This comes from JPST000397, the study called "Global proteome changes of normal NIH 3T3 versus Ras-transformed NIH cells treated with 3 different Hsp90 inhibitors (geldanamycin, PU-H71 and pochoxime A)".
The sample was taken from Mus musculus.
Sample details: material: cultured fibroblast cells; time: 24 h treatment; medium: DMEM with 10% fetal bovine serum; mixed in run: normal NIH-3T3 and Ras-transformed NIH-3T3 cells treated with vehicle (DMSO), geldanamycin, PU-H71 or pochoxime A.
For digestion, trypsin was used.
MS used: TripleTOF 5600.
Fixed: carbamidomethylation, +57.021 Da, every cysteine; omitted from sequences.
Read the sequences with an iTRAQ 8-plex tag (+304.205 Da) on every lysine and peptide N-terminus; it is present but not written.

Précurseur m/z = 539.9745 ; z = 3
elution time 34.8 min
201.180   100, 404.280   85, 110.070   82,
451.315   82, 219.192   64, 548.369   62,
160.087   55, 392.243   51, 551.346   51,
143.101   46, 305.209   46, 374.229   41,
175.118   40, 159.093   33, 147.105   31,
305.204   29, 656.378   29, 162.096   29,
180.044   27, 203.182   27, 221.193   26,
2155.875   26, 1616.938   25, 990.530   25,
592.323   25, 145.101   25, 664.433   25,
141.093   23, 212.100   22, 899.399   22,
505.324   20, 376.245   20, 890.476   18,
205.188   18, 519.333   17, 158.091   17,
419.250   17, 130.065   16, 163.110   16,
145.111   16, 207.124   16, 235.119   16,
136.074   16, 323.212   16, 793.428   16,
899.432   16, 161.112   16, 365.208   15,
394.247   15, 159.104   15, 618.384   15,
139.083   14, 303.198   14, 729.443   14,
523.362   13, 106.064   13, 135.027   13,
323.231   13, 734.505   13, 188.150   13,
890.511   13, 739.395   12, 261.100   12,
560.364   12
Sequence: VFIPHGLIM[Oxidation]DR
Probability correct: 0.90
Modified residues: oxidation on M9
Molecular formula: C67[13C]7H120N19[15N]O18S
Monoisotopic mass: 1616.9015 Da
Precursor mass error: +0.1 ppm
Backbone bonds with an ion: 4 of 10
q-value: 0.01
Source protein: Hypoxanthine-guanine phosphoribosyltransferase (Hprt1, P00493)
Residues: 35-45
Species: Mus musculus
Residues whose order the peaks leave open: P4-D10
Ions assigned: imm(H) (110.070), y1-NH3 (158.091), y1 (175.118), b1 (404.280), a2 (523.362), b2 (551.346), b3 (664.433), y7-CH4SO (793.428)